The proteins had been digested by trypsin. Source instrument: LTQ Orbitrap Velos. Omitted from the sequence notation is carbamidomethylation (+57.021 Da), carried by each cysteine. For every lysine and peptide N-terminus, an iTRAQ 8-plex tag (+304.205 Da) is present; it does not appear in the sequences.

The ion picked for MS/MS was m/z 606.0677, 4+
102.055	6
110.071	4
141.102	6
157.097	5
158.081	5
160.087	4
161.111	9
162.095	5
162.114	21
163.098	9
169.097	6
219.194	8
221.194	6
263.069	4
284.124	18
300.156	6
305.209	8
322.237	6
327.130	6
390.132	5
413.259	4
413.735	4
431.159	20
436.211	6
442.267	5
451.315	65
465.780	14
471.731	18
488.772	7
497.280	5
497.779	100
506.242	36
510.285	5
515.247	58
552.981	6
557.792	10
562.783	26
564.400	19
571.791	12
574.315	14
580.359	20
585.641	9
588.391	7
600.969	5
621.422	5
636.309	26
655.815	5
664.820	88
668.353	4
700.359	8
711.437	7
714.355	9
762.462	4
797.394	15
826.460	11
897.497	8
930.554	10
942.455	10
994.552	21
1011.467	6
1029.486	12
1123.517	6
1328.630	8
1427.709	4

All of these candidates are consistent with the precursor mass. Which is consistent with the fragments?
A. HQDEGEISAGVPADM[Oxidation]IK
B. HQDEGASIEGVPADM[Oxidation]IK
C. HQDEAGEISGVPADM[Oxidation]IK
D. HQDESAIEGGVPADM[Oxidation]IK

Answer: B
Matching the b and y ions to the spectrum gives 15 for A, 20 for B, 16 for C and 14 for D.

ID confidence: 0.99
Marked peaks:
mz,ion
102.055,immonium E
110.071,immonium H
141.102,internal PA-28
157.097,internal GV
169.097,internal PA
263.069,internal DM[Oxidation]
284.124,internal PAD
300.156,internal IEG
305.209,intact tag
413.735,y4(2+)
431.159,internal PADM[Oxidation]
436.211,b5(2+)
442.267,b1
451.315,y1
465.780,y6-64(2+)
471.731,b6(2+)
488.772,y6-18(2+)
497.779,y6(2+)
506.242,b7-18(2+)
515.247,b7(2+)
562.783,b8-18(2+)
564.400,y2
571.791,b8(2+)
636.309,b9(2+)
655.815,b10-18(2+)
664.820,b10(2+)
711.437,y3
714.355,b11(2+)
762.462,y4-64
826.460,y4
897.497,y5
930.554,y6-64
942.455,b6
994.552,y6
1011.467,b7-18
1029.486,b7
1328.630,b10
1427.709,b11